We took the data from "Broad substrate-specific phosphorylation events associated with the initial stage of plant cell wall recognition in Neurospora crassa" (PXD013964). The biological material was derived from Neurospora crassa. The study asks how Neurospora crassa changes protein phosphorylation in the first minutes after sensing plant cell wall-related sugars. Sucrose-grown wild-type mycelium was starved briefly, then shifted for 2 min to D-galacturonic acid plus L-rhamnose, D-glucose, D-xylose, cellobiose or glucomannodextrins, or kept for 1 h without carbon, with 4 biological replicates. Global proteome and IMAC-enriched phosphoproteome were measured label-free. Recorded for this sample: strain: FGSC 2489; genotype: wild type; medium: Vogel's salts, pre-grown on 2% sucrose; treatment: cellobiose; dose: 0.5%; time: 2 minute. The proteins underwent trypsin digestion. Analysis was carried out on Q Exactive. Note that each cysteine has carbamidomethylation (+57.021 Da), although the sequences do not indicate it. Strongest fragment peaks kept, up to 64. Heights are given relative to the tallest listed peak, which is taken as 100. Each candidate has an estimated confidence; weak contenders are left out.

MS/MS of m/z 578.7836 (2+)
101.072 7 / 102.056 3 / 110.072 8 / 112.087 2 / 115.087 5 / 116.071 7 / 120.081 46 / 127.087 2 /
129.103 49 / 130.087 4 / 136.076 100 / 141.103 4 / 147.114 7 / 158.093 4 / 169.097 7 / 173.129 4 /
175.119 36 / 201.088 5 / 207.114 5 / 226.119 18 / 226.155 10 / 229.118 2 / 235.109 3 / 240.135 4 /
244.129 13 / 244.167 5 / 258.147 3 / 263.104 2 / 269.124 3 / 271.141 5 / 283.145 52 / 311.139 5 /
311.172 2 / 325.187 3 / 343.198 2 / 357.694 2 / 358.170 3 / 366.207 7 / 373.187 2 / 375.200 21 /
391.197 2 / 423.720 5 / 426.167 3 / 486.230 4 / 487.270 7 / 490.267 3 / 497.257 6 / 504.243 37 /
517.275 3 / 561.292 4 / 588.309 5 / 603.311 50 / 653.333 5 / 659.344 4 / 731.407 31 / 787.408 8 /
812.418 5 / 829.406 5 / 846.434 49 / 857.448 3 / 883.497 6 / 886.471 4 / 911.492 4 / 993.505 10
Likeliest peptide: YFDKVEAER, confident, 99%
Modified residues: none
Formula: C52H77N13O17
Calculated mass: 1155.5560 Da
Precursor mass error: -2.9 ppm
Matched intensity: 71%
Cleavages seen: 7 of 8
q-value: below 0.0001
Taxon: Neurospora crassa
Residues the ladder does not order: A7-E8
Peak assignments:
102.056 → immonium E
112.087 → immonium R-NH3
120.081 → immonium F
136.076 → immonium Y
158.093 → y1-NH3
175.119 → y1
201.088 → int EA
229.118 → int VE
235.109 → int FD-CO
244.129 → int DK
263.104 → int FD
269.124 → b4-NH3++
283.145 → a2
311.139 → b2
343.198 → int DKV
357.694 → y6-NH3++
358.170 → y3-NH3
366.207 → y6++
375.200 → y3
391.197 → int FDK
423.720 → y7++
426.167 → b3
486.230 → y4-H2O
490.267 → int FDKV
497.257 → y8++
504.243 → y4
603.311 → y5
653.333 → b5
731.407 → y6
829.406 → y7-NH3
846.434 → y7
993.505 → y8